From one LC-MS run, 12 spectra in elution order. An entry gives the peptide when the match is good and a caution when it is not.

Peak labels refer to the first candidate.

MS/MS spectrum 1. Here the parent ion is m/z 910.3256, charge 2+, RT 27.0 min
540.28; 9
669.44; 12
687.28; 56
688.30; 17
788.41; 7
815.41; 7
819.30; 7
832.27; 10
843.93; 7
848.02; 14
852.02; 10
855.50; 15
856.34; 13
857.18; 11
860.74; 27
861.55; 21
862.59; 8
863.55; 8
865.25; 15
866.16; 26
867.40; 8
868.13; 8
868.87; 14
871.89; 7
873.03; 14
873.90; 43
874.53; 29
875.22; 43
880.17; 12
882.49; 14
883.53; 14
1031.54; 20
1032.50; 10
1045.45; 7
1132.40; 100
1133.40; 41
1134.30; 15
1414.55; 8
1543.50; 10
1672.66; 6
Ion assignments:
b(6)-H2O: 669.44
b(6): 687.28
b(6) M+1: 688.30
y(6): 788.41
y(7)-H3PO4: 819.30
parent-H3PO4(2+): 860.74
b(9): 1031.54
b(9) M+1: 1032.50
y(8): 1045.45
y(9): 1132.40
y(9) M+1: 1133.40
b(13): 1543.50
Best match: EEEEGISQES(+79.97)SEEEQ with an M+1 precursor (0.65); EEEEGISQESS(+79.97)EEEQ with an M+1 precursor (0.25)
The doubt is over which residue is modified.
Source protein: High mobility group protein HMG-I/HMG-Y (HMGA1, P17096) | Organism: Homo sapiens

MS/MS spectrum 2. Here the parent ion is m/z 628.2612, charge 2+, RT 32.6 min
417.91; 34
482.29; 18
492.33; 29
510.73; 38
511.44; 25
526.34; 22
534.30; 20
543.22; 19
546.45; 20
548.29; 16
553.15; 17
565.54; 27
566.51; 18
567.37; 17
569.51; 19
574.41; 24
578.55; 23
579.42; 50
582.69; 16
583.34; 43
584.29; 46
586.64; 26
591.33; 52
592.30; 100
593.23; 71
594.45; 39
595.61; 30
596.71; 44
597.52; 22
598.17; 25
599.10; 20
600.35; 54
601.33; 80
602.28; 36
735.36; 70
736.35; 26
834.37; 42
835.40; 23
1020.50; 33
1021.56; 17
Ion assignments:
y(6)(2+): 417.91
y(7)(2+): 482.29
y(4): 492.33
y(8)(2+): 510.73
y(9)(2+): 546.45
y(5): 735.36
y(5) M+1: 736.35
y(6): 834.37
y(6) M+1: 835.40
y(8): 1020.50
y(8) M+1: 1021.56
Best match: YAGEVY(+79.97)GM(+15.99)IR with an M+1 precursor (0.99)
Modifications: phosphorylation on Y6 and oxidation on M8 | Calculated monoisotopic mass: 1253.5152 Da | Source protein: Phosphatidylinositol 4-kinase alpha (PI4KA, P42356) | Organism: Homo sapiens | Residues whose order the peaks leave open: G7-R10

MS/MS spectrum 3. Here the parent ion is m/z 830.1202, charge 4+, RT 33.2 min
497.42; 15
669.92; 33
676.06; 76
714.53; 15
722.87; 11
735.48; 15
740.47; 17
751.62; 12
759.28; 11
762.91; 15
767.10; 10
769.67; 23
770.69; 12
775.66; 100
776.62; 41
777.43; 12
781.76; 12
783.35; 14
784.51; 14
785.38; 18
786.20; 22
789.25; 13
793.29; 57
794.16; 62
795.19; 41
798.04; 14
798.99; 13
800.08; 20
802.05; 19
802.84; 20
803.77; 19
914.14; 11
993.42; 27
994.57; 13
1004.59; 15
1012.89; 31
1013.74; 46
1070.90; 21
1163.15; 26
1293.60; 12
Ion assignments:
b(8)(2+): 497.42
y(17)(3+): 676.06
y(18)(3+): 714.53
y(20)(3+): 775.66
b(14)(2+): 802.84
b(8): 993.42
b(8) M+1: 994.57
y(17)-H2O(2+): 1004.59
y(17)(2+): 1013.74
y(18)(2+): 1070.90
y(20)(2+): 1163.15
Best match: LEEHLENQPSDPTNTY(+79.97)ARPAEPVEEEN(+0.98)K (0.35); LEEHLENQPSDPTNTY(+79.97)ARPAEPVEEENK with an M+1 precursor (0.15); LEEHLENQPSDPTN(+0.98)TY(+79.97)ARPAEPVEEENK (0.15); other (0.35)
Either deamidation, or the instrument picked a heavier isotope.

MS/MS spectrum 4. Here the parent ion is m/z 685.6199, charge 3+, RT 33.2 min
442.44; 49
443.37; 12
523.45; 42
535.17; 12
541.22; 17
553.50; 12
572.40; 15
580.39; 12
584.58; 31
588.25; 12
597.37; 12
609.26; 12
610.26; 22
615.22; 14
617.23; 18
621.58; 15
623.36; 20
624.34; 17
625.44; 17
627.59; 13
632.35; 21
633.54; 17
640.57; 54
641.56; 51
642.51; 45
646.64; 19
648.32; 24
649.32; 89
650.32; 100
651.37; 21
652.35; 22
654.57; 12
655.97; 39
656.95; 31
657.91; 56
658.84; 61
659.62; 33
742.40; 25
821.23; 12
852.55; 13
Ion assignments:
b(7): 572.40
y(10)(2+): 584.58
y(6): 609.26
y(15)(2+): 821.23
Best match: IGGDAGTSLNSNDY(+79.97)GYGGQK with an M+1 precursor (0.25); IGGDAGTSLNSNDYGY(+79.97)GGQK with an M+1 precursor (0.10); other (0.65)
The doubt is over which residue is modified.

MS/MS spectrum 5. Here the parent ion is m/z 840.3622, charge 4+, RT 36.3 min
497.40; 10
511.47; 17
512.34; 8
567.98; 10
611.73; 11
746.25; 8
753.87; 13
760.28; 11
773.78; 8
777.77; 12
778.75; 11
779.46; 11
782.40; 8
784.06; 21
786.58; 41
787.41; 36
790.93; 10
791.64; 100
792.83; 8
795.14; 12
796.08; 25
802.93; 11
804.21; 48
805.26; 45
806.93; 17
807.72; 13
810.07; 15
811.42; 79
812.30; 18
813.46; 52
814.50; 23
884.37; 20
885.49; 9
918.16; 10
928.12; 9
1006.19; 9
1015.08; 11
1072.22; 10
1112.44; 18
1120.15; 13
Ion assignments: none made
Best match: unidentified

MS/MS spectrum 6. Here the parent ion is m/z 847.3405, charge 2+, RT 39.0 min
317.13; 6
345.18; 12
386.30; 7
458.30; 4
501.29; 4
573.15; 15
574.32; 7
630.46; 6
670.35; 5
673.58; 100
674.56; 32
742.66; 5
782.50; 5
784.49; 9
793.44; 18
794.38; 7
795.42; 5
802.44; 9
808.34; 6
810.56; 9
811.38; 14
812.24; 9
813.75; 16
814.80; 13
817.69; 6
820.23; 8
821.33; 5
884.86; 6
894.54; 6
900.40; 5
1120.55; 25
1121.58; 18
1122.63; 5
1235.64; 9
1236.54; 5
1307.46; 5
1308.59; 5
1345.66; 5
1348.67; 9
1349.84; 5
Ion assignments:
a(2): 317.13
b(2): 345.18
y(3): 386.30
b(3): 458.30
y(4): 501.29
b(4): 573.15
b(4) M+1: 574.32
y(5): 630.46
b(5): 670.35
y(6): 793.44
y(6) M+1: 794.38
y(7): 894.54
b(7): 900.40
y(9): 1120.55
y(9) M+1: 1121.58
y(10): 1235.64
y(10) M+1: 1236.54
b(10): 1307.46
y(11): 1348.67
y(11) M+1: 1349.84
Best match: TY(+79.97)IDPETYEDPNR with an M+1 precursor (0.95)
Modifications: phosphorylation on Y2 | Calculated monoisotopic mass: 1691.6716 Da | Source protein: Ephrin type-A receptor 7 (EPHA7, Q15375) | Organism: Homo sapiens | Residues whose order the peaks leave open: T1-Y2, P11-R13

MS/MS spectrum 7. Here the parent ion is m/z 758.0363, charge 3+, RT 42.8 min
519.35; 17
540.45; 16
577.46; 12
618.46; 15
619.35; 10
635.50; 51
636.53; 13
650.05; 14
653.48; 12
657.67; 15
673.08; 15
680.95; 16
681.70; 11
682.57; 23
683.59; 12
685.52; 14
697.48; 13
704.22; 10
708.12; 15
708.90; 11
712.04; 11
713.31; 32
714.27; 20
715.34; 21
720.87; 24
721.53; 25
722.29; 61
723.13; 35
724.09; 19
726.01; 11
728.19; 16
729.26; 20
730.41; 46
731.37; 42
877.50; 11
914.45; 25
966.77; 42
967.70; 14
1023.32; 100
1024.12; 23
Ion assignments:
y(4): 519.35
y(5): 618.46
y(16)(3+): 682.57
b(6): 685.52
y(15)(2+): 966.77
y(16)(2+): 1023.32
Best match: LLLSEEQRVDY(+79.97)VQVDEQK with an M+1 precursor (0.40); AT(+79.97)NKYGTDHTSATLIVKDEK (0.10); other (0.50)

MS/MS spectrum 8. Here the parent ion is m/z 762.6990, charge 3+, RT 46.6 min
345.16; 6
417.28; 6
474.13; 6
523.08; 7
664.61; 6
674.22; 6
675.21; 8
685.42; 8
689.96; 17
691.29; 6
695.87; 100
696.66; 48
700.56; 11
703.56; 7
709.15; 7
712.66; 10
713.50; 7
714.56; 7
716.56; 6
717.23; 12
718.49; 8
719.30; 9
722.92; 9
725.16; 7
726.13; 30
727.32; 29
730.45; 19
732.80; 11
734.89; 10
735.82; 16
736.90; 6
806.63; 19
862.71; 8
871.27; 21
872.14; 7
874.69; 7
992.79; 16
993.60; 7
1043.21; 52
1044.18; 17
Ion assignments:
y(3): 417.28
y(10)(2+): 523.08
b(5): 674.22
y(19)(3+): 695.87
y(14)(2+): 700.56
y(6): 716.56
b(14)-H2O(2+): 732.80
y(16)(2+): 806.63
y(17)(2+): 871.27
y(18)(2+): 992.79
y(19)(2+): 1043.21
Best match: TVTY(+79.97)EDPQAVGGLASALDNRK with an M+1 precursor (0.70); TVT(+79.97)YEDPQAVGGLASALDNRK with an M+1 precursor (0.15); other (0.15)
The doubt is over which residue is modified.
Source protein: TOM1-like protein 2 (TOM1L2, Q6ZVM7) | Organism: Homo sapiens

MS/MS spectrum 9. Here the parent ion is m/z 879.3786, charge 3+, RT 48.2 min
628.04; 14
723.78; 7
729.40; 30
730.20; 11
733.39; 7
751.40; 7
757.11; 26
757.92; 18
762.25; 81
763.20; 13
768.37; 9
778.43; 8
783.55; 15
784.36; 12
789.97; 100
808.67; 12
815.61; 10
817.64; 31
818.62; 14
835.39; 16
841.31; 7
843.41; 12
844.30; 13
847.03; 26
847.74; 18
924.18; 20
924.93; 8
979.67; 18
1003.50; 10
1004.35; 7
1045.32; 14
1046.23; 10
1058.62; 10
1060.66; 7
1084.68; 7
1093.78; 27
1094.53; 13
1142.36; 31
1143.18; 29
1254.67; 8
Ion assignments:
y(18)(3+): 729.40
y(13)-H3PO4(2+) or y(12)(2+): 768.37
b(7) or b(14)(2+): 789.97
y(13)(2+): 817.64
b(8): 847.03
y(15)(2+): 924.18
b(17)(2+) or b(9): 1003.50
y(17)(2+): 1045.32
b(18)(2+): 1060.66
y(18)(2+): 1093.78
y(19)(2+): 1142.36
Best match: ATT(+79.97)PPNQGRPDS(+79.97)PVY(+79.97)ANLQELK (0.70); AT(+79.97)TPPNQGRPDS(+79.97)PVY(+79.97)ANLQELK (0.25)
The doubt is over which residue is modified.
Source protein: Rho GTPase-activating protein 12 (ARHGAP12, Q8IWW6) | Organism: Homo sapiens

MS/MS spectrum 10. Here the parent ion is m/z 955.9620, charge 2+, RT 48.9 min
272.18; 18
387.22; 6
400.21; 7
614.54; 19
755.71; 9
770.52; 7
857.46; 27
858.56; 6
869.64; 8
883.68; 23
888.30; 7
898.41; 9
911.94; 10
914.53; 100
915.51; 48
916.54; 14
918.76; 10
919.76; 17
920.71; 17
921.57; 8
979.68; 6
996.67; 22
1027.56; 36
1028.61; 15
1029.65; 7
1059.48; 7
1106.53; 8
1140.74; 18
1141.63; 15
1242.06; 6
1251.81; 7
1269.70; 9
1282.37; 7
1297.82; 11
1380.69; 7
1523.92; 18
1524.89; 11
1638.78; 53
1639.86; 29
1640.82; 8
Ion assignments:
y(2): 272.18
y(3): 387.22
y(5): 614.54
b(7): 770.52
y(6): 857.46
y(6) M+1: 858.56
b(8): 883.68
y(7): 914.53
y(7) M+1: 915.51
b(9)-NH3: 979.68
b(9): 996.67
y(8): 1027.56
y(8) M+1: 1028.61
y(9): 1140.74
y(9) M+1: 1141.63
y(10)-H2O: 1251.81
y(10): 1269.70
y(11)-NH3: 1380.69
b(13): 1523.92
b(13) M+1: 1524.89
b(14): 1638.78
b(14) M+1: 1639.86
Best match: LQAEAQELLGY(+79.97)QVDPR with an M+1 precursor (0.99)
Modifications: phosphorylation on Y11 | Calculated monoisotopic mass: 1908.8983 Da | Source protein: Large ribosomal subunit protein mL64 (GADD45GIP1, Q8TAE8) | Organism: Homo sapiens | Residues whose order the peaks leave open: L1-Q6, Q12-V13, P15-R16

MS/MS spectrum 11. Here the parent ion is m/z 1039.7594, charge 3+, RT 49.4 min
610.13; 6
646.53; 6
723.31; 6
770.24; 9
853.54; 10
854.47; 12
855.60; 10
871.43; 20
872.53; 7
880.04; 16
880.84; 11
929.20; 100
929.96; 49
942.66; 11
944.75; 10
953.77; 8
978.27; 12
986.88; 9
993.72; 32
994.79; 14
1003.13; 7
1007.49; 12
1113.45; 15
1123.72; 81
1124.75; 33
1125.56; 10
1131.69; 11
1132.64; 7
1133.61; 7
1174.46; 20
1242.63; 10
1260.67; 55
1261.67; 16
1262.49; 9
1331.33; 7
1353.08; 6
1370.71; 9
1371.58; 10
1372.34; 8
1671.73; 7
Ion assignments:
y(13)(2+): 723.31
b(6): 770.24
b(7)-H2O: 853.54
b(7)-NH3: 854.47
b(7): 871.43
b(7) M+1: 872.53
b(15)(2+) or y(17)-H3PO4(2+): 880.04
y(17)(2+): 929.20
y(8): 942.66
y(18)-H3PO4(2+): 944.75
b(17)-H2O(2+): 978.27
b(17)(2+): 986.88
y(18)(2+): 993.72
y(20)(2+): 1123.72
b(9) or b(20)(2+): 1131.69
y(21)(2+): 1174.46
b(10)-H2O or y(11)-NH3: 1242.63
b(10): 1260.67
b(10) M+1: 1261.67
y(23)(2+): 1353.08
b(14): 1671.73
Best match: GIQLY(+79.97)DTPYEPEGQSVDSDSESTVS(+79.97)PR with an M+1 precursor (0.45); GIQLY(+79.97)DTPYEPEGQSVDSDS(+79.97)ESTVSPR with an M+1 precursor (0.10); GIQLY(+79.97)DTPYEPEGQSVDSDSES(+79.97)TVSPR with an M+1 precursor (0.10); GIQLY(+79.97)DTPYEPEGQSVDSDSEST(+79.97)VSPR with an M+1 precursor (0.05); other (0.30)
The doubt is over which residue is modified.

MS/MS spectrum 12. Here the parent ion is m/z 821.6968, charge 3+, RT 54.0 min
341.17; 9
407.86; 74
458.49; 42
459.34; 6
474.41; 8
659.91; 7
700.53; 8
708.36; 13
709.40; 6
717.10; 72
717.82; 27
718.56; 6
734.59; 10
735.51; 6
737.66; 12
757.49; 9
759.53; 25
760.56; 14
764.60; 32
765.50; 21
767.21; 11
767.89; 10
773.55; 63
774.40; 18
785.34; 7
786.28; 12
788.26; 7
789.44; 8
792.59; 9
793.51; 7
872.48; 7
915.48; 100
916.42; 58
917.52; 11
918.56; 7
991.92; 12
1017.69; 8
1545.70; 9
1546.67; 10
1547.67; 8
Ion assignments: none made
Best match: unassigned

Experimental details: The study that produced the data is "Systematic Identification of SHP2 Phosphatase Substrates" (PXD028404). Sample from Homo sapiens. EGF-stimulated HEK293 cells; tryptic digestion; phosphopeptides enriched by PolyMAC after immunoprecipitation, or by PT66 pY antibody plus PolyMAC for global analysis; LC-MS/MS on LTQ Orbitrap Velos; Proteome Discoverer 2.2. Sample details: strain: HEK293 SHP2 knockout; material: cells; genotype: wild-type SHP2; treatment: EGF; extract: global, PT66 phosphotyrosine antibody and PolyMAC enrichment. The digest was prepared with trypsin. The instrument was LTQ Orbitrap Velos, and the fragmentation method was CID. Expect fragment mass errors of up to 0.5 m/z.